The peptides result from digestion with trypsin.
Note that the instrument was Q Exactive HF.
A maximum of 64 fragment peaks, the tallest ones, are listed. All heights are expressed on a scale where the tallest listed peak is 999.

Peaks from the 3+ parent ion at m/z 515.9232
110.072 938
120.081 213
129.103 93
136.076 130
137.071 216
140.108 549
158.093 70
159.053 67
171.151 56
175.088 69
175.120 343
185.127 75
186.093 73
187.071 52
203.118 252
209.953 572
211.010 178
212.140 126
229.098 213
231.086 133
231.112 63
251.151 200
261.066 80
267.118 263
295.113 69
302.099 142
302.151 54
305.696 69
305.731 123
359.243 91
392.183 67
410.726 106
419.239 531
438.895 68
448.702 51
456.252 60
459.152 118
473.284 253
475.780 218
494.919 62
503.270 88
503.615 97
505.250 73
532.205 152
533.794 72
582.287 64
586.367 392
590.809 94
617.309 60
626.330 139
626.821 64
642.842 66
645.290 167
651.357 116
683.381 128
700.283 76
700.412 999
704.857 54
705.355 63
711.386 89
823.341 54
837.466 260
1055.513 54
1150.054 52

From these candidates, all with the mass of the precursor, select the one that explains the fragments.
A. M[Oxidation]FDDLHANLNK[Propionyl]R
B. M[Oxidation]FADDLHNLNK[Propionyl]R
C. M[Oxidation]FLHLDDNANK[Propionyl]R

Option B: M[Oxidation]FADDLHNLNK[Propionyl]R. Ion types: b and y; matched: 7 for A, 11 for B and 5 for C.

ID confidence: 90%
Fragment annotation:
y1 175.120
y2 359.243
y3 473.284
y4 586.367
y5 700.412
y6 837.466
y6++ 419.239
y7++ 475.780
y9++ 590.809
y10++ 626.330
b2 295.113
y1-NH3 158.093
y3-NH3 456.252
y5-NH3 683.381
y6-NH3++ 410.726
y9-NH3++ 582.287
b2-CH4SO 231.112
b3-CH4SO 302.151
b5-CH4SO 532.205
b6-CH4SO 645.290
a2 267.118
int. AD 187.071
int. LH 251.151
int. ADD 302.099
immonium H 110.072
immonium F 120.081